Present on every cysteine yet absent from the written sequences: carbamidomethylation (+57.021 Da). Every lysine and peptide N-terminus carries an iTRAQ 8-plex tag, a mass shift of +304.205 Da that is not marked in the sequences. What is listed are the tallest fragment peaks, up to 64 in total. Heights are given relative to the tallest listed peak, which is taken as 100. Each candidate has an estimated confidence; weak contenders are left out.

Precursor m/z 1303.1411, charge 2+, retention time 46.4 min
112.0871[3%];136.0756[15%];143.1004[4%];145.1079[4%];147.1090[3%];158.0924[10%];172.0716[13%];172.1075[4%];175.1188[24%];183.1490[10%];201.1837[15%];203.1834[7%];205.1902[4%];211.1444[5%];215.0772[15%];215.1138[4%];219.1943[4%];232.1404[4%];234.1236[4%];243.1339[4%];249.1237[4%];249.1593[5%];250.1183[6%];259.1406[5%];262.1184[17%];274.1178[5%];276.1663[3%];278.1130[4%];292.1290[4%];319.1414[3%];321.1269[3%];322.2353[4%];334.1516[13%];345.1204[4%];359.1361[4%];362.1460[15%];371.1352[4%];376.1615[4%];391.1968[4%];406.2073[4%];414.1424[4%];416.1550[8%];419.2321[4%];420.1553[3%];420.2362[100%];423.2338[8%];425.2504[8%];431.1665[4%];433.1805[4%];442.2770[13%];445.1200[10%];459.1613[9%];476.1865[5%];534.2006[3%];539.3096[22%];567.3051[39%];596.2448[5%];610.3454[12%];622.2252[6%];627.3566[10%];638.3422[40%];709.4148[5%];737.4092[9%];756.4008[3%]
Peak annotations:
| m/z | ion |
|---|---|
| 420.24 | b1 |
| 638.34 | b3 |
| 567.31 | b2 |
| 175.12 | y1 |
| 539.31 | a2 |
| 136.08 | imm. Y |
| 442.28 | y4 |
| 610.35 | a3 |
| 158.09 | y1-NH3 |
| 627.36 | y6 |
| 183.15 | int. PL-CO |
| 737.41 | b4 |
| 425.25 | y4-NH3 |
| 211.14 | int. PL |
| 709.41 | a4 |
| 232.14 | y2 |
| 292.13 | int. YQ |
| 243.13 | int. LE |
| 215.11 | y2-NH3 |
| 391.20 | int. AVYG |
| 112.09 | imm. R-NH3 |
| 756.40 | y7 |
Top candidate: DFAVYGLETEYQEEGQPLGR, 0.90
Modified residues: only the fixed ones | Elemental formula: C109[13C]7H173N28[15N]O39 | Theoretical neutral mass: 2604.2651 Da | Error: +1.0 ppm | Backbone bonds with an ion: 9 of 19 | Observed mass: 2604.268 Da | Stretches of unproven order: Y5-E13, G15-Q16, P17-L18

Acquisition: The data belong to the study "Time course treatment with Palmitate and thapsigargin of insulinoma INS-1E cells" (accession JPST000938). The sample is from Rattus rattus. Recorded for this sample: material: INS-1E insulinoma cells; strain: INS-1E. Digested with trypsin. Spectra were recorded on LTQ Orbitrap Velos using HCD fragmentation.